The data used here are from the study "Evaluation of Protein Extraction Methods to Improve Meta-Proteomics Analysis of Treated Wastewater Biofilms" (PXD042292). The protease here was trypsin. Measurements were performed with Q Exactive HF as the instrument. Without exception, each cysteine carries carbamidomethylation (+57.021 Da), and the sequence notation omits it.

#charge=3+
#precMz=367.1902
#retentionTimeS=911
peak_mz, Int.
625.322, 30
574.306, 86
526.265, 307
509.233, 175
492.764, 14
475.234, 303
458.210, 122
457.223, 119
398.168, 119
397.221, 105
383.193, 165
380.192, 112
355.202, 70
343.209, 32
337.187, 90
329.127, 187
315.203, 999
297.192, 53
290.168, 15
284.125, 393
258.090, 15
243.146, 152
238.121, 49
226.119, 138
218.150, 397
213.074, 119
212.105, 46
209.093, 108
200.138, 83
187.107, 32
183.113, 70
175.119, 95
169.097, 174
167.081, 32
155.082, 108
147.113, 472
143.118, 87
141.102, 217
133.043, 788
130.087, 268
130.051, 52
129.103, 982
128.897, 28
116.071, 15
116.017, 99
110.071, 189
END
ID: KNPGEVCPAK (confidence 0.99)
Mods: only the fixed ones
Elemental formula: C46H78N14O15S
Calculated mass: 1098.5492 Da
Source protein: Alkyl hydroperoxide reductase C (ahpC, P0A0B5)
Taxon: Staphylococcus aureus
Observed mass: 1098.549 Da
Annotated peaks:
m/z 147.113: y1 +K
m/z 218.150: y2 +A
m/z 315.203: y3 +P
m/z 475.234: y4 +C
m/z 238.121: y4 2+
m/z 574.306: y5 +V
m/z 243.146: b2 +KN
m/z 397.221: b4 +PG
m/z 526.265: b5 +E
m/z 129.103: y1-H2O
m/z 130.087: y1-NH3
m/z 200.138: y2-H2O
m/z 297.192: y3-H2O
m/z 457.223: y4-H2O
m/z 458.210: y4-NH3
m/z 226.119: b2-NH3
m/z 380.192: b4-NH3
m/z 509.233: b5-NH3
m/z 141.102: int PA-CO
m/z 155.082: int PG
m/z 169.097: int PA
m/z 212.105: int NP
m/z 258.090: int CP
m/z 284.125: int PGE
m/z 329.127: int CPA
m/z 383.193: int PGEV
m/z 398.168: int NPGE
m/z 133.043: immonium C(cam)